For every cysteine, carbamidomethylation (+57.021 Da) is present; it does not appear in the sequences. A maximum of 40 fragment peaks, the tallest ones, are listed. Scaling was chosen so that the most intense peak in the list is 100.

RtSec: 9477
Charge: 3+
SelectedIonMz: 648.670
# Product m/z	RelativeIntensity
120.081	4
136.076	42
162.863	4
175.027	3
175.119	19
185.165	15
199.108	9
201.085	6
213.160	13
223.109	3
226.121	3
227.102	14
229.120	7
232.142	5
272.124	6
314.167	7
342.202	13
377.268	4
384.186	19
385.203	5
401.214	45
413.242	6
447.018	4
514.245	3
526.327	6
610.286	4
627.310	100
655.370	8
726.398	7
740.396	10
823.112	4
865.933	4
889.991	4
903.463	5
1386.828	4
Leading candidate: IVELAEALDSYIPEPER
How sure: 99%
Modifications: none | Elemental formula: C87H138N20O30 | Explained intensity: 85% | Stretches of unproven order: I1-V2, L4-A5, L8-S10, P13-E14, P15-E16
Fragment assignments:
m/z 136.076: Y immonium
m/z 175.119: y1
m/z 185.165: a2
m/z 199.108: PE-CO internal
m/z 201.085: AE internal
m/z 213.160: b2
m/z 227.102: PE internal
m/z 229.120: VE internal
m/z 272.124: AEA internal
m/z 342.202: b3
m/z 384.186: y3-NH3
m/z 401.214: y3
m/z 413.242: VELA internal
m/z 526.327: b5
m/z 610.286: y5-NH3
m/z 627.310: y5
m/z 655.370: b6
m/z 726.398: b7
m/z 740.396: y6
m/z 903.463: y7

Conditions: Organisms in this study: Candida albicans and Proteus mirabilis HI4320. Sample conditions: strain: HI4320; medium: KBM cell culture medium; treatment: none (unconditioned medium); time: 5 h. Protein cleavage by trypsin. Run on Q Exactive HF.